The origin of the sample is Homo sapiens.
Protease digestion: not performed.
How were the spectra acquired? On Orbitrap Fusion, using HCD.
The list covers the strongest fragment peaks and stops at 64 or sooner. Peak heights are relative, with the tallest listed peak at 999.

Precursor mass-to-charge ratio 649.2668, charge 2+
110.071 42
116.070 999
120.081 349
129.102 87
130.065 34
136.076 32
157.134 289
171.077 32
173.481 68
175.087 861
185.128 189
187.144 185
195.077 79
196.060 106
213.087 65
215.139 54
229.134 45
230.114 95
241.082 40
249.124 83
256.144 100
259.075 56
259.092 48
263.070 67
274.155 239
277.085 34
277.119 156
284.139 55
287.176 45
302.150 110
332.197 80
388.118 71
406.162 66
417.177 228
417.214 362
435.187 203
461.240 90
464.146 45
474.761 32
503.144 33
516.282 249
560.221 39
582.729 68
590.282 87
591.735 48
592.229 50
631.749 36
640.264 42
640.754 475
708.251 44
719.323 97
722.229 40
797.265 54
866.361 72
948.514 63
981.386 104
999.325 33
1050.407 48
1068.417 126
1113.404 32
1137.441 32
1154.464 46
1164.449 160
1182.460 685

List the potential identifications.
ALFEEEM[Oxidation]DSNP [0.99]

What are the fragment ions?
y1 116.070; immonium F 120.081; a2 157.134; b2 185.128; y2-NH3 213.087; y2 230.114; int(EE-H2O) 241.082; int(FE-CO) 249.124; int(EM[Oxidation]-H2O) 259.075; int(EE) 259.092; int(M[Oxidation]D) 263.070; int(EM[Oxidation]) 277.085; int(FE) 277.119; b3 332.197; int(FEE) 406.162; b4 461.240; int(M[Oxidation]DSN) 464.146; b5 590.282; precursor-H2O++ 640.264; precursor-NH3++ 640.754; y6 708.251; b6 719.323; b7 866.361; b8 981.386; b9-H2O 1050.407; b9 1068.417; y9 1113.404; a10 1154.464; b10-H2O 1164.449; b10 1182.460